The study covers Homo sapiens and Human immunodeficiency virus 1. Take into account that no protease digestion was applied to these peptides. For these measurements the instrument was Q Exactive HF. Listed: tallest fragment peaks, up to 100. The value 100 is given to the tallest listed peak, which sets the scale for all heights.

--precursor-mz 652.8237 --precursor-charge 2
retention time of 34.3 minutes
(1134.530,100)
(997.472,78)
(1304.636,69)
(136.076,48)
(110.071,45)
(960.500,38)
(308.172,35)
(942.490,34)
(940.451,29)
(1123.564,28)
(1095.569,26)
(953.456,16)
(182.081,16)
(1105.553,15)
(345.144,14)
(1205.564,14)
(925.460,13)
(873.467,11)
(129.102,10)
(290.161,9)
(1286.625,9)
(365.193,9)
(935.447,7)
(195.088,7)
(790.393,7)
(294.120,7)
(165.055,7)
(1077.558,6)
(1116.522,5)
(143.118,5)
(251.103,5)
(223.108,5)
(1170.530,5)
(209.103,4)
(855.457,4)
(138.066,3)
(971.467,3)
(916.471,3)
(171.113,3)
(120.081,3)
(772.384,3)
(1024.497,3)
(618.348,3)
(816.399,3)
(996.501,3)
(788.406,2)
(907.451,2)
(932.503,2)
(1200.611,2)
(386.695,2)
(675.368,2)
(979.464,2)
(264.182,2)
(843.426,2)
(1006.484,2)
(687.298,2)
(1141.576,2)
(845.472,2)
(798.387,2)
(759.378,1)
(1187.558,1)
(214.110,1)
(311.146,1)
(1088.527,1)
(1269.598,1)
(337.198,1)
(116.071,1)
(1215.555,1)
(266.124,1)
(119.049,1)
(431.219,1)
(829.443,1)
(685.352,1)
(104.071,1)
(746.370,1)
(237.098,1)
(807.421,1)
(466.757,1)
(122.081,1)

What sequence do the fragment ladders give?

The precursor has m/z 652.8237 and charge 2+, which gives a neutral mass of 1303.633 Da.

Beginning at water plus a proton (19.018), read the y ions from the C-terminus:
y1 182.081: +163.063 = Y
y2 345.144: +163.063 = Y
y? 687.298: +342.154 = an unread stretch
y? 940.451: +253.153 = a mass that would fit P + R
y? 997.472: +57.021 = G
y? 1134.530: +137.058 = H
y? 1205.564: +71.034 = A
From the final y ion to the whole peptide (MH+): 99.08 = V

For the b series, read from the N-terminus and start from a proton (1.007):
b2 171.113: +170.106 = a mass that would fit A + V, or G + L/I
b3 308.172: +137.059 = H
b4 365.193: +57.021 = G
b6 618.348: +253.155 = a mass that would fit P + R
b7 675.368: +57.020 = G
b9 873.467: +198.099 = a mass that would fit P + T
b10 960.500: +87.033 = S
b11 1123.564: +163.064 = Y
Between the last b ion and the whole peptide (MH+ - H2O): 163.07 = Y

These singly charged ions give only part of the sequence: VAHG[gap 253.155]G[gap 198.099]SYY.

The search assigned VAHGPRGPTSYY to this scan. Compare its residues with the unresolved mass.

PR accounts for the 253.155 gap (calc. 253.154).
PT accounts for the 198.099 gap (calc. 198.100).
Whole peptide: calculated 1303.631 Da, measured 1303.633.

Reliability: 99%
Peak annotations:
1134.530	y10
997.472	y9
1304.636	parent
136.076	imm Y
110.071	imm H
960.500	b10
308.172	b3
942.490	b10-H2O
940.451	y8
1123.564	b11
1095.569	a11
182.081	y1
1105.553	b11-H2O
345.144	y2
1205.564	y11
873.467	b9
290.161	b3-H2O
365.193	b4
195.088	int(HG)
1116.522	y10-H2O
143.118	a2
251.103	int(SY)
223.108	int(SY-CO)
209.103	int(AH)
855.457	b9-H2O
171.113	b2
618.348	b6
932.503	a10
675.368	b7
979.464	y9-H2O
687.298	y6
845.472	a9
1187.558	y11-H2O
337.198	a4
266.124	int(AHG)